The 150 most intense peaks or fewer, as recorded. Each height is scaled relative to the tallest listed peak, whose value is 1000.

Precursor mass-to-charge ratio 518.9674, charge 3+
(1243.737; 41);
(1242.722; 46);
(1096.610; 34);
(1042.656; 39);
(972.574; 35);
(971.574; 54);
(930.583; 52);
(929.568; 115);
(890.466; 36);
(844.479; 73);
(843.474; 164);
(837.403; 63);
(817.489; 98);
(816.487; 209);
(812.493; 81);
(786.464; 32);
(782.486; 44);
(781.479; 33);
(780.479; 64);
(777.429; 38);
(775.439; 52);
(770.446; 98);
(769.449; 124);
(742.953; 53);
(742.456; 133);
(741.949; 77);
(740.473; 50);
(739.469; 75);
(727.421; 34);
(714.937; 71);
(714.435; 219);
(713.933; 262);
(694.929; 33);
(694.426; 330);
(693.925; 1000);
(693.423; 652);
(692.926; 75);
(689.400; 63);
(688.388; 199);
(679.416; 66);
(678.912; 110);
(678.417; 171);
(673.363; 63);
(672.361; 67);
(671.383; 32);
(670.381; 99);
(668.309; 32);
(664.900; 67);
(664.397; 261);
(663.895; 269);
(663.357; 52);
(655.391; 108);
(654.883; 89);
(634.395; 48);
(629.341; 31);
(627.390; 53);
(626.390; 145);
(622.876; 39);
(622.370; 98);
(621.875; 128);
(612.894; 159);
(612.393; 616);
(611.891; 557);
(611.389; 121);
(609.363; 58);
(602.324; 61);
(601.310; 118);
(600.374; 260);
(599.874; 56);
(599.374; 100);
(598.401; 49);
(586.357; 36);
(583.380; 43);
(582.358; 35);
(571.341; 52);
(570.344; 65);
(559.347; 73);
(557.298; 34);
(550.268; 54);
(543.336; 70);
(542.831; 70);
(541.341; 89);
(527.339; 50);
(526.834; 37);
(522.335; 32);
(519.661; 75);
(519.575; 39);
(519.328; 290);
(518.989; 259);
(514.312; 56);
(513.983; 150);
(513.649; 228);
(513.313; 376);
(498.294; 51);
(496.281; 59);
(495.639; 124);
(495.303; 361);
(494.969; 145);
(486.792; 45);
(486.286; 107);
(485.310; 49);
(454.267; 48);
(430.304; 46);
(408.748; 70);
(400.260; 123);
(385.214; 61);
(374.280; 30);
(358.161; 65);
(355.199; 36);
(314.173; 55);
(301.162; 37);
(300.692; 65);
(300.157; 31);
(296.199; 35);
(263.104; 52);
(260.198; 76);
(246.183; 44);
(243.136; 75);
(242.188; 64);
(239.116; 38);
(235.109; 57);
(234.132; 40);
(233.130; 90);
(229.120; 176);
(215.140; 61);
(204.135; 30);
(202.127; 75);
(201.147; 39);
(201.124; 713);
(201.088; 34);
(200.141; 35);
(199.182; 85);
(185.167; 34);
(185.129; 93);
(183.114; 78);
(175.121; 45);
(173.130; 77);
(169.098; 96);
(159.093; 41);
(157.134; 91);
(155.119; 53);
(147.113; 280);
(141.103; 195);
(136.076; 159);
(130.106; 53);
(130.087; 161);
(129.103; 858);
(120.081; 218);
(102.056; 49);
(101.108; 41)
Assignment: DLELLKGWPEKVK, probable
Modifications: none
Calculated mass: 1553.8817 Da
Mass error: -0.9 ppm
Intensity explained: 27%
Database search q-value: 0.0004
From protein: Leucine--tRNA ligase (leuS, A0A1M6FH36)
Observed mass: 1553.880 Da
Residues the ladder does not order: D1-L2, P9-E10
Marked peaks:
| m/z | ion |
|---|---|
| 147.113 | y1 |
| 246.183 | y2 |
| 374.280 | y3 |
| 600.374 | y5 |
| 300.692 | y5(2+) |
| 843.474 | y7 |
| 971.574 | y8 |
| 486.286 | y8(2+) |
| 542.831 | y9(2+) |
| 599.374 | y10(2+) |
| 663.895 | y11(2+) |
| 229.120 | b2 |
| 358.161 | b3 |
| 769.449 | b7 |
| 129.103 | y1-H2O |
| 130.087 | y1-NH3 |
| 485.310 | y4-H2O |
| 582.358 | y5-H2O |
| 385.214 | y6-NH3(2+) |
| 201.124 | a2 |
| 355.199 | PEK internal |
| 454.267 | PEKV internal |
| 101.108 | imm K |
| 102.056 | imm E |
| 159.093 | imm W |
| 130.106 | y1-H2O iso1 |
| 202.127 | a2 iso1 |
| 486.792 | y8(2+) iso1 |
| 543.336 | y9(2+) iso1 |
| 599.874 | y10(2+) iso1 |
| 664.397 | y11(2+) iso1 |
| 664.900 | y11(2+) iso2 |
| 770.446 | b7 iso1 |
| 844.479 | y7 iso1 |
| 972.574 | y8 iso1 |

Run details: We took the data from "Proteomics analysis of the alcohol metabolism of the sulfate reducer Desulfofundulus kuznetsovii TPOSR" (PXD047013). Material from Desulfofundulus sp. TPOSR was analysed. Protein digestion was performed with trypsin. Fragmentation by HCD; spectra measured on Orbitrap Exploris 480.